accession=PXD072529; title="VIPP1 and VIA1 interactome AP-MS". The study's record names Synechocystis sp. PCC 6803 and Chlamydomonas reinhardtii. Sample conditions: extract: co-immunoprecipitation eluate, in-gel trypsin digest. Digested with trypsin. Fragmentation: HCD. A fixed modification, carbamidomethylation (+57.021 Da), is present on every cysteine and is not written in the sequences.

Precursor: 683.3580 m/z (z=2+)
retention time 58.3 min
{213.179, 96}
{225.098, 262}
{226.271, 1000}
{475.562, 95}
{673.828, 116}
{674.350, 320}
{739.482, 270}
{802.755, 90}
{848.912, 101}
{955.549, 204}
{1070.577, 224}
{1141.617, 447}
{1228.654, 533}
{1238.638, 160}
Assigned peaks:
mz,ion
739.482,y7
955.549,y9 +SE
1070.577,y10 +D
1141.617,y11 +A
1228.654,y12 +S
225.098,b2 +HS
674.350,parent-H2O²⁺
Matches:
  HSADSEPALLGLR | 90%
Molecular formula: C58H96N18O20; Calculated mass: 1364.7048 Da; Mass error: -2.5 ppm; Intensity explained: 58%; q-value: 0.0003; Species: Chlamydomonas reinhardtii; Order not fixed by the main ion series: S5-E6, P7-R13